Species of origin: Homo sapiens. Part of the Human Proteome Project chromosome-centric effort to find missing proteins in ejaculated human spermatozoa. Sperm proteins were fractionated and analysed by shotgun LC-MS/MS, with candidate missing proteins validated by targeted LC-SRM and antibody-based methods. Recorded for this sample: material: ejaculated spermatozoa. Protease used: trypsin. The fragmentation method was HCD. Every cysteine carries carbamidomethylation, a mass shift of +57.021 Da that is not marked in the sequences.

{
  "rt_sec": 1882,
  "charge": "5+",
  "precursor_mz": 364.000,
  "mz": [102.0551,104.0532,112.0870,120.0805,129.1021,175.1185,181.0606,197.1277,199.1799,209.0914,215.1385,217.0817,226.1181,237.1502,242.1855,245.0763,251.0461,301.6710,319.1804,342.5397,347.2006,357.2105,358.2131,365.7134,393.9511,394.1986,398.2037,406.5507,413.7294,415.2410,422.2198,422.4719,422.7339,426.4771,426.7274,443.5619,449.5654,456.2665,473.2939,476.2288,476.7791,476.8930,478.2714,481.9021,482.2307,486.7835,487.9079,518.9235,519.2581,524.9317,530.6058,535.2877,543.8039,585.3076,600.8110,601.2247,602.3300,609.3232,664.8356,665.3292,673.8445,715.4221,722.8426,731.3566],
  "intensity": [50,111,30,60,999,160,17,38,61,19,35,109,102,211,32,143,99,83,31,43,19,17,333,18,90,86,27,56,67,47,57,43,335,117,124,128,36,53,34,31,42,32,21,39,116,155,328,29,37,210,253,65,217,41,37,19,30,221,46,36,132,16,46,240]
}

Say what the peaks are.
| m/z | ion |
|---|---|
| 175.12 | y1 +R |
| 473.29 | y4 +AAR |
| 237.15 | y4^2 |
| 602.33 | y5 +E |
| 301.67 | y5^2 |
| 715.42 | y6 +I |
| 358.21 | y6^2 |
| 422.73 | y7^2 +E |
| 486.78 | y8^2 +K |
| 543.80 | y9^2 +N |
| 609.32 | y10^2 +M |
| 406.55 | y10^3 |
| 673.84 | y11^2 +E |
| 449.57 | y11^3 |
| 731.36 | y12^2 +D |
| 487.91 | y12^3 |
| 530.61 | y13^3 +K |
| 456.27 | y4-NH3 |
| 585.31 | y5-NH3 |
| 413.73 | y7-H2O^2 |
| 478.27 | y8-NH3^2 |
| 535.29 | y9-NH3^2 |
| 600.81 | y10-NH3^2 |
| 664.84 | y11-H2O^2 |
| 665.33 | y11-NH3^2 |
| 722.84 | y12-NH3^2 |
| 199.18 | a2 |
| 217.08 | int. DE-CO |
| 242.19 | int. LK |
| 245.08 | int. DE |
| 357.21 | int. LKD |
| 102.06 | Imm-E |
| 104.05 | Imm-M |
| 112.09 | Imm-R-NH3 |

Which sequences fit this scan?
ILKDEMNKEIEAARR
Est. probability: 99%

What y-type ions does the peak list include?
y1, y4, y5, y6, y7, y8, y9, y10, y11, y12 and y13.

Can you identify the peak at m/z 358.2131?
For m/z 358.2131, the assignment is y6^2: the last 6 residues (IEAARR), charge 2+.